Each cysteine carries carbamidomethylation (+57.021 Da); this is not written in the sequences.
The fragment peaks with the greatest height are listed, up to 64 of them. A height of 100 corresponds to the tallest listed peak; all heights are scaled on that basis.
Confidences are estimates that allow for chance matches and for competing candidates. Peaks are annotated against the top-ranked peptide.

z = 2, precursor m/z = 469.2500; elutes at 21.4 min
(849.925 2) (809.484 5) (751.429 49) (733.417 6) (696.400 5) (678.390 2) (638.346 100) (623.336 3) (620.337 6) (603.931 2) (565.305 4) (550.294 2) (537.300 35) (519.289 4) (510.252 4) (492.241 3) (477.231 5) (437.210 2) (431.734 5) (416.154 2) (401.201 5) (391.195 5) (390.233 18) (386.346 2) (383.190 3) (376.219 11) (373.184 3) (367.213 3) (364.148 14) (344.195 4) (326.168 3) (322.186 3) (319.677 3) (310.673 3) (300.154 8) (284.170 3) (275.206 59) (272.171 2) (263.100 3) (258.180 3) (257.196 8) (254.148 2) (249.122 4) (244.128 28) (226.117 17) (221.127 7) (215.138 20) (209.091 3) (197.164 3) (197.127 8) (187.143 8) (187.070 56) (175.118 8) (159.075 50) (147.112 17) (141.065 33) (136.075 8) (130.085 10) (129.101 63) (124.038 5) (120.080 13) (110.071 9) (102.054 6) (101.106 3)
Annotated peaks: 147.112 y1+ +K, 275.206 y2+ +K, 390.233 y3+ +D, 537.300 y4+ +F, 638.346 y5+ +T, 319.677 y5++, 751.429 y6+ +I, 376.219 y6++, 187.070 b2+ +GE, 300.154 b3+ +I, 401.201 b4+ +T, 129.101 y1-H2O+, 130.085 y1-NH3+, 257.196 y2-H2O+, 258.180 y2-NH3+, 519.289 y4-H2O+, 620.337 y5-H2O+, 310.673 y5-H2O++, 733.417 y6-H2O+, 367.213 y6-H2O++, 431.734 y7-H2O++, 383.190 b4-H2O+, 159.075 a2+, 187.143 internal IT-CO, 197.127 internal IT-H2O, 215.138 internal IT, 221.127 internal TF-CO, 244.128 internal DK, 249.122 internal TF, 263.100 internal FD, 364.148 internal TFD, 391.195 internal FDK, 477.231 internal ITFD, 492.241 internal TFDK, 101.106 imm(K), 102.054 imm(E), 120.080 imm(F)
Assignment: GEITFDKK, 0.99
Modifications: none
Elemental formula: C42H68N10O14
Share of listed intensity explained: 82%
Backbone bonds with an ion: 6 of 7
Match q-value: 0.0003
Protein match: Two component, sigma54 specific, transcriptional regulator, Fis family (Fjoh_0470, A5FMR8)
Position in protein: 342-349
Taxon: Flavobacterium johnsoniae
Measured neutral mass: 936.485 Da
Residues whose order the peaks leave open: G1-E2
Apparently also in the isolation window: KLGEHLLK (2+, m/z 469.29): 565.305 b5+, 678.390 b6+, 696.400 y6+, 809.484 y7+

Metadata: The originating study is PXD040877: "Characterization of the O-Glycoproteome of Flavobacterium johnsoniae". Source organism: Flavobacterium johnsoniae UW101. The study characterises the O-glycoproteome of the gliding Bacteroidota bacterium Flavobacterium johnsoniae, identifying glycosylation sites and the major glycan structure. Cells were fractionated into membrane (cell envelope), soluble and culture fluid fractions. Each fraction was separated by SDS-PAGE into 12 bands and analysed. The digest was prepared with trypsin. What were the spectra measured on? Orbitrap Fusion Lumos.